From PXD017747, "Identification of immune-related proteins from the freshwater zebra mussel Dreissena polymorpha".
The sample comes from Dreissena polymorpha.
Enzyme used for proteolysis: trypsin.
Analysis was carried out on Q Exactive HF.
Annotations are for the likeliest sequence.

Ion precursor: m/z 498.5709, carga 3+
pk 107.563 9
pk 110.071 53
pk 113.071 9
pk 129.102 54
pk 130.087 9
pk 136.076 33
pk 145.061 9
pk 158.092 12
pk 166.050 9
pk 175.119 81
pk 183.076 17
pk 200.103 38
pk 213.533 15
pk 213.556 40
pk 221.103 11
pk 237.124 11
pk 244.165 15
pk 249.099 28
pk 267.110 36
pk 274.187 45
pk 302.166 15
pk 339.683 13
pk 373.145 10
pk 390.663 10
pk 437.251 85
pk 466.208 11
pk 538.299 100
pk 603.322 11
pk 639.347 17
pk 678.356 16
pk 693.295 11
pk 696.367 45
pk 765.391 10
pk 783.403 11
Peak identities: 110.07 (immonium H), 136.08 (immonium Y), 145.06 (int. SG), 158.09 (y1-17), 175.12 (y1), 183.08 (b2-17), 200.10 (b2), 249.10 (int. EH-18), 267.11 (int. EH), 274.19 (y2), 339.68 (y6-18^2+), 437.25 (y3), 466.21 (b4), 538.30 (y4), 639.35 (y5), 678.36 (y6-18), 693.30 (b7-18), 696.37 (y6), 765.39 (y7-18), 783.40 (y7)
Assignment: AQEHSGTSGTTYVR (prob. 0.99)
Modified residues: none
Calculated mass: 1492.6906 Da
Intensity explained: 75%
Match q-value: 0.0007
Observed mass: 1492.691 Da